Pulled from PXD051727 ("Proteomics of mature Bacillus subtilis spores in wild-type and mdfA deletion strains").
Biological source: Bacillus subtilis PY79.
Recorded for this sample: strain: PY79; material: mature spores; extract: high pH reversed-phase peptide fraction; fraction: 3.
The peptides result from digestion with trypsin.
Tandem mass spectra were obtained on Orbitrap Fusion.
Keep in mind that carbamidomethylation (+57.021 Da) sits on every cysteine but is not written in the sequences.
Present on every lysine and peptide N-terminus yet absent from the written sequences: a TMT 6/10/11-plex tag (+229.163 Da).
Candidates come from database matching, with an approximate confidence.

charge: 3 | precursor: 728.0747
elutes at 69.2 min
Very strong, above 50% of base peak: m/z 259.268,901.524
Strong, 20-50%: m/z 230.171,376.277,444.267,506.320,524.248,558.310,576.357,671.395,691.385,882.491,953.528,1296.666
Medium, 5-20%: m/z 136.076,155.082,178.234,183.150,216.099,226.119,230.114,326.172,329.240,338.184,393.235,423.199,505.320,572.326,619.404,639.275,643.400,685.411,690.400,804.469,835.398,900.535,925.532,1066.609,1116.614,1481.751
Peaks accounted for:
376.277  y1 +K
505.320  y2 +E
576.357  y3 +A
691.385  y4 +N[+0.9840]
804.469  y5 +I
901.524  y6 +P
1116.614  y8 +NT
329.240  b1 +V
444.267  b2 +N[+0.9840]
558.310  b3 +N
671.395  b4 +I
882.491  b7 +GPG
953.528  b8 +A
1066.609  b9 +I
643.400  a4
925.532  a8
155.082  internal-GP
216.099  internal-NT
226.119  internal-PGA
326.172  internal-PIN[+0.9840]
230.171  tag ion
Rank 1: VN[+0.9840]NIGPGAINTPIN[+0.9840]AEK
Match confidence: probable, 95%
Other possibilities: none in contention
Modifications: deamidation on N2 and deamidation on N14; Theoretical neutral mass: 2181.2047 Da; Share of listed intensity explained: 60%; Bonds covered: 13 of 16; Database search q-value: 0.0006; From protein: Glucose 1-dehydrogenase (gdh, P12310); Protein positions: 183-199; Species: Bacillus subtilis; Observed mass: 2181.202 Da; Order not shown by the fragments: G5-G7, N10-T11